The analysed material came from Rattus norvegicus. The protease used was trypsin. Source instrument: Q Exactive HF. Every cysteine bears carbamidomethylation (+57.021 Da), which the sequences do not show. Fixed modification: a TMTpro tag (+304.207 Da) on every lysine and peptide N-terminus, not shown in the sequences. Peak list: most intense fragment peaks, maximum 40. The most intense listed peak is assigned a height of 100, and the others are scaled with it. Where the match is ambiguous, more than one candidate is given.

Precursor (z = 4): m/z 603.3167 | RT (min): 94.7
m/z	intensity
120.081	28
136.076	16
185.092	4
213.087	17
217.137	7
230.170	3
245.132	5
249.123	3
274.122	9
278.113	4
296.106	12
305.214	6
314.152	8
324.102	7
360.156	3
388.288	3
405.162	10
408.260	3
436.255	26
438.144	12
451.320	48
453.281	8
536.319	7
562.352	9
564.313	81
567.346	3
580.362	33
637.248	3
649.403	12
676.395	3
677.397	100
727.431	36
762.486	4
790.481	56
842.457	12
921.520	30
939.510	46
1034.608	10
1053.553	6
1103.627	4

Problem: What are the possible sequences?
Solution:
1) MQLIMLCYNPDFEK: very strong

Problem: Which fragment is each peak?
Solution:
- 120.08: imm. F
- 136.08: imm. Y
- 185.09: int PD-CO
- 213.09: int PD
- 217.14: int IM-CO
- 245.13: int IM
- 274.12: int LC
- 278.11: int YN
- 296.11: int CY-CO
- 305.21: cleaved tag
- 324.10: int CY
- 360.16: int PDF
- 405.16: int MLC
- 408.26: a1+
- 436.26: b1+
- 438.14: int CYN
- 451.32: y1+
- 536.32: a2+
- 562.35: y2-H2O+
- 564.31: b2+
- 580.36: y2+
- 649.40: a3+
- 677.40: b3+
- 727.43: y3+
- 762.49: a4+
- 790.48: b4+
- 842.46: y4+
- 921.52: b5+
- 939.51: y5+
- 1034.61: b6+
- 1053.55: y6+

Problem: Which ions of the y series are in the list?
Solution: y1, y2, y3, y4, y5 and y6.

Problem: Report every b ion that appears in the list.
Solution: b1, b2, b3, b4, b5 and b6.

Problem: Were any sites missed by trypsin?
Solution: Zero.